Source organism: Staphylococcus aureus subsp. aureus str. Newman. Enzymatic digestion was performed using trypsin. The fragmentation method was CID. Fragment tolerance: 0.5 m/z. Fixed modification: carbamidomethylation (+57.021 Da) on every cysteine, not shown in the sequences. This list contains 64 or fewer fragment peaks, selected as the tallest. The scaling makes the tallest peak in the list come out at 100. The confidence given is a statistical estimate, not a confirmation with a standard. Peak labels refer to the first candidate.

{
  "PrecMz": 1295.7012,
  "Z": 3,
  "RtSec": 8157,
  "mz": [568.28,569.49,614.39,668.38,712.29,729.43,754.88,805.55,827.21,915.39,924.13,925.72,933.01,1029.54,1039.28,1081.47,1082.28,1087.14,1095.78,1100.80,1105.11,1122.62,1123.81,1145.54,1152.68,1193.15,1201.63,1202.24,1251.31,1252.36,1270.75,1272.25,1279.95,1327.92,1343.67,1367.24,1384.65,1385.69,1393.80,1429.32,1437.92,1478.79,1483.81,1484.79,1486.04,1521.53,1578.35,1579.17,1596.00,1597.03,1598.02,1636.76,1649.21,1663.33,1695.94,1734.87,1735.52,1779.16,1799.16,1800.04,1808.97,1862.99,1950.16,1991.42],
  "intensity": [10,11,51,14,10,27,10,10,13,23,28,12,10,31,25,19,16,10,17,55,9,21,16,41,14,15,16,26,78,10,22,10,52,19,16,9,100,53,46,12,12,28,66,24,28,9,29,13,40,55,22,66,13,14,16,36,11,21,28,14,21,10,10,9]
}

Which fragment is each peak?
ion	m/z
y6+	614.39
y7+ +D	729.43
y9+ +AD	915.39
y10+ +N	1029.54
y11+ +A	1100.80
y13+ +GI	1270.75
y15+ +GG	1384.65
y16+ +V	1483.81
y17+ +I	1597.03
y18+ +V	1695.94
y19+ +L	1808.97
b7+	568.28
b12+	1122.62
b15+ +KDI	1478.79
b17+ +VA	1649.21
b19++ +ES	933.01
b21++ +PD	1039.28
b22++ +L	1095.78
b23++ +V	1145.54
b24++ +I	1201.63
b25++ +V	1251.31
b26++ +G	1279.95
b31++	1486.04
b32++ +A	1521.53
b34++ +DD	1636.76
b36++ +PV	1734.87
b37++ +E	1799.16
y35-H2O++	1735.52
b28-H2O++ or y14+	1327.92
b12+ isotope	1123.81
y15+ isotope	1385.69
y16+ isotope	1484.79
y17+ isotope	1598.02

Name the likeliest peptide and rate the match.
1. VAVAGGIKPDTIKDIVAESPDLVIVGGGIANADDPVEAAK (prob. 99%)